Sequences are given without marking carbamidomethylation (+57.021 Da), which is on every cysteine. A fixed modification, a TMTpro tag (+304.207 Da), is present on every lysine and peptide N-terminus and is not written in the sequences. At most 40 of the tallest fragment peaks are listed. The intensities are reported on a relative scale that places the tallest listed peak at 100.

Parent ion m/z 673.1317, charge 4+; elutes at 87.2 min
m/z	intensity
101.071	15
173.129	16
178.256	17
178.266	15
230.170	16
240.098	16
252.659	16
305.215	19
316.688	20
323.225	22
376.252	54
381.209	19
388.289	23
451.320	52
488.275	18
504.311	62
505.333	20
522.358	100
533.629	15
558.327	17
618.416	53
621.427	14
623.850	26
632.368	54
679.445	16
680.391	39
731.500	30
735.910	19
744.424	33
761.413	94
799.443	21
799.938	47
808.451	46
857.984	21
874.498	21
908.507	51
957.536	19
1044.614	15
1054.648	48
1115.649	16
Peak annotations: [(504.311, "b2"), (376.252, "b1"), (632.368, "b3"), (680.391, "y10(2+)"), (623.850, "y9(2+)"), (305.215, "tag ion"), (101.071, "Q immonium")]
Rank 1: AQQVSQGLDVLTAKVEN(-17.03)AAR (35%)
Measured neutral mass: 2688.498 Da

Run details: The sample originates from Mus musculus. Sample conditions: material: heart. Digestion enzyme: trypsin. Tandem mass spectra were obtained on Orbitrap Fusion Lumos by means of HCD fragmentation.